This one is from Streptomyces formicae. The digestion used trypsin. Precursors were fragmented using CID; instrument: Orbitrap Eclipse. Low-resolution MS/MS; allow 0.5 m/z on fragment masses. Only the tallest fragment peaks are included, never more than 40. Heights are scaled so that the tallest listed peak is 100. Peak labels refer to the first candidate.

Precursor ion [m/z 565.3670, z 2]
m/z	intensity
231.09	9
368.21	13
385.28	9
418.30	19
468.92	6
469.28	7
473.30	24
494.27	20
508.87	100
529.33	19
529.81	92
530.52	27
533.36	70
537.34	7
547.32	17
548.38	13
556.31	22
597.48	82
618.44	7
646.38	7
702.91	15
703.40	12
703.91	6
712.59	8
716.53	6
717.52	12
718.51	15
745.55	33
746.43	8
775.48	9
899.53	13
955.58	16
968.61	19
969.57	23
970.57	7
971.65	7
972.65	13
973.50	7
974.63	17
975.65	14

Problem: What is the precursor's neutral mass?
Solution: M = (m/z − 1.00728) × 2 = 1128.719 Da.

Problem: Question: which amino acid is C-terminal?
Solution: Arginine [R].

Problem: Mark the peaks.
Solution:
mz,ion
368.21,y3-NH3
385.28,y3
418.30,b1
533.36,b2
556.31,prec-H2O(2+)
597.48,y5
618.44,a3
646.38,b3
712.59,y6
717.52,a4
745.55,b4
746.43,b4 13C
955.58,b6

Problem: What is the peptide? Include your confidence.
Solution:
1. (tmtpro)-LDLVPLR (confidence 99%)

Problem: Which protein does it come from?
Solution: N-acetyltransferase domain-containing protein (KY5_0319, A0A291Q1F4), residues 20 to 26.

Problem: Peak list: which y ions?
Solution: y3, y5 and y6.

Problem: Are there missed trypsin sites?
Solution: Zero missed sites.

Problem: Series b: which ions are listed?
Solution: b1, b2, b3, b4 and b6.